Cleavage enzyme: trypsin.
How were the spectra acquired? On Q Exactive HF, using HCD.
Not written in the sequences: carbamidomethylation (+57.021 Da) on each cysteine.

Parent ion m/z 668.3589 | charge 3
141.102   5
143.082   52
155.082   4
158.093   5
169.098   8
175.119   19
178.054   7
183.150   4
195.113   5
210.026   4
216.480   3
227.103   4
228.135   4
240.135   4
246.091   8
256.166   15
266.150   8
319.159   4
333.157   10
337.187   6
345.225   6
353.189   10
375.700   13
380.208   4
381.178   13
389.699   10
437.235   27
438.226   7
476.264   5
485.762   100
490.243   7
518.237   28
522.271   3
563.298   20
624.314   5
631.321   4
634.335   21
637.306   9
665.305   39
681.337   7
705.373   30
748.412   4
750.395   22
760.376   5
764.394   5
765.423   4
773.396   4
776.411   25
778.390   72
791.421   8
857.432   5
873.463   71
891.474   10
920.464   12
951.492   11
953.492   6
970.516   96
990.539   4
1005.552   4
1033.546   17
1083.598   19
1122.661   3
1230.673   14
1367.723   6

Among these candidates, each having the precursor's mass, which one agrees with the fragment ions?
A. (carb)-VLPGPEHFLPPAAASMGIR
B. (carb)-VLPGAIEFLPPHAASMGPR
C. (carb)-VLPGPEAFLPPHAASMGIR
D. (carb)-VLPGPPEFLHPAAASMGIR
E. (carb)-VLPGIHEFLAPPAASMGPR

A, namely (carb)-VLPGPEHFLPPAAASMGIR. Matched b and y fragment ions: 20 for A, 3 for B, 11 for C, 13 for D and 3 for E.

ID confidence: high
Peaks accounted for: 485.762 [y10++], 970.516 [y10], 873.463 [y9], 143.082 [b1], 665.305 [internal PGPEHF], 705.373 [y7], 518.237 [internal PGPEH], 437.235 [y9++], 776.411 [y8], 634.335 [y6], 563.298 [y5], 1083.598 [y11], 175.119 [y1], 1033.546 [b9], 256.166 [b2], 1230.673 [y12], 381.178 [internal PGPE], 920.464 [b8], 353.189 [y7++], 266.150 [internal PPA], 169.098 [internal PA], 953.492 [y10-NH3], 345.225 [y3], 1367.723 [y13], 337.187 [internal PPAA], 141.102 [internal PA-CO], 195.113 [internal PP], 624.314 [internal PEHFL], 158.093 [y1-NH3], 476.264 [y4], 1005.552 [a9], 155.082 [internal PG], 773.396 [b7], 227.103 [internal PE], 240.135 [internal PAA]